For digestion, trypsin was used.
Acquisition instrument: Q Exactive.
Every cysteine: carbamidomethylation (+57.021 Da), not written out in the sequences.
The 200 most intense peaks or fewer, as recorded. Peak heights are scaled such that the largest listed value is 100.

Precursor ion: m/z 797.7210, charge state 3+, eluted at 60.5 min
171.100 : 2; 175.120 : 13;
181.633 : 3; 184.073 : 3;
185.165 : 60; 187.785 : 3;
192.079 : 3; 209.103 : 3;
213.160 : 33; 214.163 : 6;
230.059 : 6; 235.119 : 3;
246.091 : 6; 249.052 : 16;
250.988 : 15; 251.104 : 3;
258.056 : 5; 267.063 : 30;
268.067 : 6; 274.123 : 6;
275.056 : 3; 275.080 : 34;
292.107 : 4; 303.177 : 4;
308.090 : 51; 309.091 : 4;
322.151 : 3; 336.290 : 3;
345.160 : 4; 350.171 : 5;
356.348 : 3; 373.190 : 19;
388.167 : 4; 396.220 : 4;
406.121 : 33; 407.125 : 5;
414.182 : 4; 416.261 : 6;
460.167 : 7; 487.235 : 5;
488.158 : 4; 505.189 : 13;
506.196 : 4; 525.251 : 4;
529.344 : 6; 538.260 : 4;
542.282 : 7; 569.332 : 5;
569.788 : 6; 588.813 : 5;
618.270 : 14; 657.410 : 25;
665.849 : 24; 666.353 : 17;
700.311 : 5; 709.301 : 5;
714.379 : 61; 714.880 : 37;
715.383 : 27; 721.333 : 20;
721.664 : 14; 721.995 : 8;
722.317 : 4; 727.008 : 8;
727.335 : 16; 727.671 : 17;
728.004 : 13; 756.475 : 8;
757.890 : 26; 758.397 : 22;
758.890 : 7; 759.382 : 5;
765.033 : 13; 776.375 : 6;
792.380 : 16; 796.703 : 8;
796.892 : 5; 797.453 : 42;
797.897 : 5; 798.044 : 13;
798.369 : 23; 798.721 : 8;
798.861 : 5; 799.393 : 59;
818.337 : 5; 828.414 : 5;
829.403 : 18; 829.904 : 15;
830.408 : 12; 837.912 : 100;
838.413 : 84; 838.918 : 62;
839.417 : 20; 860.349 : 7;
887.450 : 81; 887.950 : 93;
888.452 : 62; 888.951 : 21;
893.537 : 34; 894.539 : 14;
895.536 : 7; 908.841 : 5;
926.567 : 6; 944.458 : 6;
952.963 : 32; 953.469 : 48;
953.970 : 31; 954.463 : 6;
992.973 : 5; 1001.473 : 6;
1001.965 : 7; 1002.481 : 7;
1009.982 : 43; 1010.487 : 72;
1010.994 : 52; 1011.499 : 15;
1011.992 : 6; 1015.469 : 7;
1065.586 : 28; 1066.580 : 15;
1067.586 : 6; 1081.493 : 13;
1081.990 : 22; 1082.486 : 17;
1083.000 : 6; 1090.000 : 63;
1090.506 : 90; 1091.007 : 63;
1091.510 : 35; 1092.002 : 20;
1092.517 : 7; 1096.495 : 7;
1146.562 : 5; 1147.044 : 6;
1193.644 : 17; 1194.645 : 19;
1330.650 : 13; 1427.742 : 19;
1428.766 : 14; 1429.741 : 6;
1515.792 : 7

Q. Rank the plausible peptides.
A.
- VLCNMVCSPHQGDHVQLIQR	secure, 99%

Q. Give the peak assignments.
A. 175.120 -> y1 | 185.165 -> a2 | 213.160 -> b2 | 214.163 -> b2+i | 235.119 -> internal-PH | 246.091 -> internal-NM | 274.123 -> internal-LC | 275.080 -> internal-CN | 303.177 -> y2 | 322.151 -> internal-SPH | 345.160 -> internal-NMV | 373.190 -> b3 | 388.167 -> internal-LCN | 406.121 -> internal-CNM | 407.125 -> internal-CNM+i | 416.261 -> y3 | 487.235 -> b4 | 505.189 -> internal-CNMV | 506.196 -> internal-CNMV+i | 529.344 -> y4 | 588.813 -> y10-17^2 | 618.270 -> b5 | 657.410 -> y5 | 665.849 -> y11^2 | 666.353 -> y11^2+i | 700.311 -> b6-17 | 714.379 -> y12^2 | 714.880 -> y12^2+i | 715.383 -> y12^2+2i | 727.008 -> y18^3 | 756.475 -> y6 | 757.890 -> y13^2 | 758.397 -> y13^2+i | 818.337 -> b14^2 | 829.403 -> y14-17^2 | 829.904 -> y14-17^2+i | 830.408 -> y14-17^2+2i | 837.912 -> y14^2 | 838.413 -> y14^2+i | 838.918 -> y14^2+2i | 839.417 -> y14^2+3i | 860.349 -> b7-17 | 887.450 -> y15^2 | 887.950 -> y15^2+i | 888.452 -> y15^2+2i | 888.951 -> y15^2+3i | 893.537 -> y7 | 894.539 -> y7+i | 895.536 -> y7+2i | 944.458 -> y16-17^2 | 952.963 -> y16^2 | 953.469 -> y16^2+i | 953.970 -> y16^2+2i | 1001.473 -> y17-17^2 | 1009.982 -> y17^2 | 1010.487 -> y17^2+i | 1010.994 -> y17^2+2i | 1011.499 -> y17^2+3i | 1065.586 -> y9 | 1081.493 -> y18-17^2 | 1081.990 -> y18-17^2+i | 1082.486 -> y18-17^2+2i | 1090.000 -> y18^2 | 1090.506 -> y18^2+i | 1091.007 -> y18^2+2i | 1091.510 -> y18^2+3i | 1146.562 -> y19^2 | 1193.644 -> y10 | 1194.645 -> y10+i | 1427.742 -> y12